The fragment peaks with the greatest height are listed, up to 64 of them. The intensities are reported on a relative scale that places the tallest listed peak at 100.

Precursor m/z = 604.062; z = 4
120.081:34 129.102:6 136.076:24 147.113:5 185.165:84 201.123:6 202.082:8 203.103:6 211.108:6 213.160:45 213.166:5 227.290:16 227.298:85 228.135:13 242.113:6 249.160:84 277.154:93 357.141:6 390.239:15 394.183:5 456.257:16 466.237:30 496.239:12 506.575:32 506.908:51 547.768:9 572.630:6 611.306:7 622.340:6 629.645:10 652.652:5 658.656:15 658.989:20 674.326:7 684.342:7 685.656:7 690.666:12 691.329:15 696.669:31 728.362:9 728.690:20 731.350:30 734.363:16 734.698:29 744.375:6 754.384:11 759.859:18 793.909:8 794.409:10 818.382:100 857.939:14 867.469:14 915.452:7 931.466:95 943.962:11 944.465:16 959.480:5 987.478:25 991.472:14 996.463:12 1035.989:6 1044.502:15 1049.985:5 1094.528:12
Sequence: LVINSGN(+0.98)GAVEDRKPSGLNGEASK
How sure: 0.90
Modifications: deamidation on N7
Molecular formula: C100H169N31O38
Monoisotopic mass: 2412.2245 Da
Protein's organism: Homo sapiens
Neutral mass: 2412.219 Da
Peak annotations:
120.081 34 none
129.102 6 y1-H2O
136.076 24 none
147.113 5 y1
185.165 84 a2
201.123 6 none
202.082 8 none
203.103 6 none
211.108 6 none
213.160 45 b2
213.166 5 none
227.290 16 none
227.298 85 none
228.135 13 GAV internal
242.113 6 PSG internal
249.160 84 none
277.154 93 none
357.141 6 none
390.239 15 none
394.183 5 none
456.257 16 none
466.237 30 none
496.239 12 none
506.575 32 none
506.908 51 none
547.768 9 none
572.630 6 none
611.306 7 none
622.340 6 y12 2+
629.645 10 y19 3+
652.652 5 none
658.656 15 y20 3+
658.989 20 y20 3+ 13C
674.326 7 none
684.342 7 none
685.656 7 none
690.666 12 none
691.329 15 none
696.669 31 y21 3+
728.362 9 none
728.690 20 none
731.350 30 none
734.363 16 y22 3+
734.698 29 y22 3+ 13C
744.375 6 y14 2+
754.384 11 none
759.859 18 none
793.909 8 y15 2+
794.409 10 y15 2+ 13C
818.382 100 none
857.939 14 y17 2+
867.469 14 none
915.452 7 y18 2+
931.466 95 none
943.962 11 y19 2+
944.465 16 y19 2+ 13C
959.480 5 y10
987.478 25 y20 2+
991.472 14 none
996.463 12 none
1035.989 6 y21-NH3 2+
1044.502 15 y21 2+
1049.985 5 none
1094.528 12 none

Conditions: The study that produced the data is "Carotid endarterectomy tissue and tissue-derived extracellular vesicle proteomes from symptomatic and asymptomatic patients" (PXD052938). Sample source (organism): Homo sapiens. Proteolysis: trypsin. Peptides were fragmented with HCD and the spectra were recorded on Orbitrap Exploris 480.